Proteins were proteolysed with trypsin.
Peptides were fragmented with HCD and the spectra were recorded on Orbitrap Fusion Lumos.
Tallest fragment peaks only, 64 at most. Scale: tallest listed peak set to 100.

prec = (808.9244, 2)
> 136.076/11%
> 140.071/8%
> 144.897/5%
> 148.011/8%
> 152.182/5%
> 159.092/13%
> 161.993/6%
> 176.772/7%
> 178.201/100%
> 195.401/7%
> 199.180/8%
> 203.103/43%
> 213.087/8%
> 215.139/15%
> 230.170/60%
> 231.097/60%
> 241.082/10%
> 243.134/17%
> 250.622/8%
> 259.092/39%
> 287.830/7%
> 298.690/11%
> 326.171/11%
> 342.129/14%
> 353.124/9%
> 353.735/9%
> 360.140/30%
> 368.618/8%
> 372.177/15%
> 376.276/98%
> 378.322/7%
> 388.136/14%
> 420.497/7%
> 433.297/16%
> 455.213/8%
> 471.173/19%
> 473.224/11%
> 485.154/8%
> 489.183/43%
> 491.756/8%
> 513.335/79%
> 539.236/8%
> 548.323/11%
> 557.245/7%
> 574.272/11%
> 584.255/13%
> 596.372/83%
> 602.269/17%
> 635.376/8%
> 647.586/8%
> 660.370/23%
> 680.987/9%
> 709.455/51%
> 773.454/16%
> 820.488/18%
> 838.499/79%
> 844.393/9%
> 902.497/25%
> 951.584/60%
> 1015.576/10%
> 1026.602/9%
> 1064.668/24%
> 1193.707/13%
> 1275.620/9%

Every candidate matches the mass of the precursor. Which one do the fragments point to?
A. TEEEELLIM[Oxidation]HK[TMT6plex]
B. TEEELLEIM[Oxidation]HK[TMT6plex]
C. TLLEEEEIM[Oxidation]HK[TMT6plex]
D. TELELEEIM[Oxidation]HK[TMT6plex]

B fits best.

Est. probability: 0.99
Annotation: [(203.103, "a2"), (213.087, "b2-H2O"), (230.170, "whole tag"), (231.097, "b2"), (342.129, "b3-H2O"), (360.140, "b3"), (372.177, "int(EEL)"), (376.276, "y1"), (388.136, "int(EEE)"), (471.173, "b4-H2O"), (489.183, "b4"), (513.335, "y2"), (574.272, "a5"), (584.255, "b5-H2O"), (596.372, "y3-CH4SO"), (602.269, "b5"), (660.370, "y3"), (709.455, "y4-CH4SO"), (773.454, "y4"), (838.499, "y5-CH4SO"), (844.393, "b7"), (902.497, "y5"), (951.584, "y6-CH4SO"), (1015.576, "y6"), (1064.668, "y7-CH4SO"), (1193.707, "y8-CH4SO")]